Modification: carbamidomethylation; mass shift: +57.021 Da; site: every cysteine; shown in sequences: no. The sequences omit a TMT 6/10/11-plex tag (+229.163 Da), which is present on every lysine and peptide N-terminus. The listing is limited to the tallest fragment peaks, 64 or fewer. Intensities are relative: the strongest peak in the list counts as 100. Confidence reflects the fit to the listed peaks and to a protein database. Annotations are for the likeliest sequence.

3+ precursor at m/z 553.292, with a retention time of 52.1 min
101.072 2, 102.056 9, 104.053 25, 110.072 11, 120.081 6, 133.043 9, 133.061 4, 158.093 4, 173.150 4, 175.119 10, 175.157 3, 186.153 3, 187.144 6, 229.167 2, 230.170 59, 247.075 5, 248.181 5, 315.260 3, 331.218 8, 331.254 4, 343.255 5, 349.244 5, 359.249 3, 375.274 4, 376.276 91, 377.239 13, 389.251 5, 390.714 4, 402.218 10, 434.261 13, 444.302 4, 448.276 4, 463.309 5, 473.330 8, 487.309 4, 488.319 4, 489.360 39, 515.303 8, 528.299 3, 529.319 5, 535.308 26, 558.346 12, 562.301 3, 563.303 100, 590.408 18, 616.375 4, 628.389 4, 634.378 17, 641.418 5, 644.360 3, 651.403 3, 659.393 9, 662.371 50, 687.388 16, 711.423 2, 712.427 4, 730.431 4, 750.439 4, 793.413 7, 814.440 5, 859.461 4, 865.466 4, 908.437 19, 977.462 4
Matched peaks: 376.276 [y1] | 489.360 [y2] | 590.408 [y3] | 750.439 [y4] | 865.466 [y5] | 377.239 [b1] | 434.261 [b2] | 563.303 [b3] | 662.371 [b4] | 793.413 [b5] | 908.437 [b6] | 359.249 [y1-NH3] | 644.360 [b4-H2O] | 349.244 [a1] | 535.308 [a3] | 634.378 [a4] | 247.075 [internal MD] | 102.056 [imm(E)] | 104.053 [imm(M)] | 120.081 [imm(F)] | 133.043 [imm(C(cam))] | 230.170 [tag ion]
Peptide call: FGEVMDCTIK
Confidence in the match: 0.99
PTMs: only the fixed ones; Molecular formula: C67[13C]8H122N14[15N]2O21S2; Calculated mass: 1656.8621 Da; Explained intensity: 70%; Cleavages seen: 9 of 9; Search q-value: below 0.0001; Protein: Heterogeneous nuclear ribonucleoprotein A/B (hnrnpabb, Q6NYA1); Location: 68-77; Observed mass: 1656.854 Da

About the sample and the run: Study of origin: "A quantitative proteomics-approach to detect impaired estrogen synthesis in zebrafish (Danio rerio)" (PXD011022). This sample is of Danio rerio origin. Sample conditions: material: testis; time: 21 days exposure. The proteins had been digested by trypsin. These spectra were measured on Q Exactive.